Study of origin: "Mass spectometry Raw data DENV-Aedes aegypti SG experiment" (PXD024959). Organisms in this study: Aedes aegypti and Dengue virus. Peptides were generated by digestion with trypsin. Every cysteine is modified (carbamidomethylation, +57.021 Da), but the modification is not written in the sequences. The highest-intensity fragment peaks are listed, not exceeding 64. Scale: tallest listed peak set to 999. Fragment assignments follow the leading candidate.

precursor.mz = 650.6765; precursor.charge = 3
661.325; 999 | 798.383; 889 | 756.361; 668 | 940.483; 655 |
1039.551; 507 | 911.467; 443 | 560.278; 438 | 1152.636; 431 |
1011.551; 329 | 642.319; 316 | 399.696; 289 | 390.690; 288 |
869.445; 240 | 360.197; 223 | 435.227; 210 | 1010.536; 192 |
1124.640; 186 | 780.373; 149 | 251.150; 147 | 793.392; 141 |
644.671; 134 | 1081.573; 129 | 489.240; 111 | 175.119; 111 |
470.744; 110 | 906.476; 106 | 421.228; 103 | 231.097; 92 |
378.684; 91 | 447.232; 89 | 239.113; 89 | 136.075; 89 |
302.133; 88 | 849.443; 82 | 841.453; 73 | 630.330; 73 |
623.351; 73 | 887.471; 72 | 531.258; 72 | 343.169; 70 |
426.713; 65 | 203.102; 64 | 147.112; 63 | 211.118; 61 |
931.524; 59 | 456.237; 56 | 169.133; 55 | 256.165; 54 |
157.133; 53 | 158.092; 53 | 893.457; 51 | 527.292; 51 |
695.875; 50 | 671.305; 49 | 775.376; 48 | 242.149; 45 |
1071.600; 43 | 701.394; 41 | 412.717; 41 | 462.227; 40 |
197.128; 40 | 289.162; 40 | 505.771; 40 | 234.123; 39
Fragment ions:
y1-NH3 158.092
y1 175.119
b2-NH3 211.118
internal HT 239.113
internal LH 251.150
y3 289.162
internal TAE 302.133
b3 343.169
y4 360.197
b7^2+ 378.684
y8-H2O^2+ 390.690
y8^2+ 399.696
b8-NH3^2+ 426.713
b8^2+ 435.227
y9-H2O^2+ 447.232
y9^2+ 456.237
b9-NH3^2+ 462.227
b9^2+ 470.744
y5 489.240
y10^2+ 505.771
b5 527.292
y6 560.278
b6 642.319
parent-H2O^3+ 644.671
y7 661.325
b13^2+ 695.875
b7 756.361
y8-H2O 780.373
y8 798.383
a8 841.453
b8 869.445
y9-H2O 893.457
y9 911.467
b9 940.483
y10 1010.536
a10 1011.551
b10 1039.551
y11 1081.573
a11 1124.640
b11 1152.636
Assignment: ARN[Deamidated]ALDNLAVLHTAEAGGR - 95%
Calculated mass: 1949.0079 Da | Precursor mass error: -0.1 ppm | Matched intensity: 85% | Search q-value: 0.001 | Precursor neutral mass: 1949.008 Da | Residues whose order the peaks leave open: A1-N3, A4-L5